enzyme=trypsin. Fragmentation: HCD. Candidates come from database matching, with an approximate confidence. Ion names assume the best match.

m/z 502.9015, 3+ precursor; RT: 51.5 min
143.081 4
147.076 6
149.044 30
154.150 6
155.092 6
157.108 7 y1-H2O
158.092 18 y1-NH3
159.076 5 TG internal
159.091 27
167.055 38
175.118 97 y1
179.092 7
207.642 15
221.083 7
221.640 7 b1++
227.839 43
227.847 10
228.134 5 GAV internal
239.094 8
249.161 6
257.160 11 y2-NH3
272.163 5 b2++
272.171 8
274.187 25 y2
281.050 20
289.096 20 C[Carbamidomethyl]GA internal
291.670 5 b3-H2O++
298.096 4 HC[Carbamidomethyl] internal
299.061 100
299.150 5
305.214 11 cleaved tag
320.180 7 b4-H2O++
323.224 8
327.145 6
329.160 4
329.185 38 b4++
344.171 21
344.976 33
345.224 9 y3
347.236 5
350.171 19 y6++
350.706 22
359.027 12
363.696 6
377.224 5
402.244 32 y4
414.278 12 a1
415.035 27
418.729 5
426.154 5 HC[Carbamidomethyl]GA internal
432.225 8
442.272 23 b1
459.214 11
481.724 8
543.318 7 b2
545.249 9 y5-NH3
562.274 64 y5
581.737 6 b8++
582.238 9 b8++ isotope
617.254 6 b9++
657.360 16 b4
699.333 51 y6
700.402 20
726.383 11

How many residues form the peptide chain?
11 residues long.

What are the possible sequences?
[TMTpro]-HTGGC[Trioxidation]HC[Carbamidomethyl]GAVR (0.90)

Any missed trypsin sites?
No.

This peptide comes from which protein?
Centromere protein V (CENPV, Q7Z7K6), residues 148 to 158; number of other genes with the same peptide: 2.

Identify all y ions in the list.
y1, y2, y3, y4, y5 and y6.

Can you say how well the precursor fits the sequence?
We calculate m/z 502.9002, so the error is +2.6 ppm.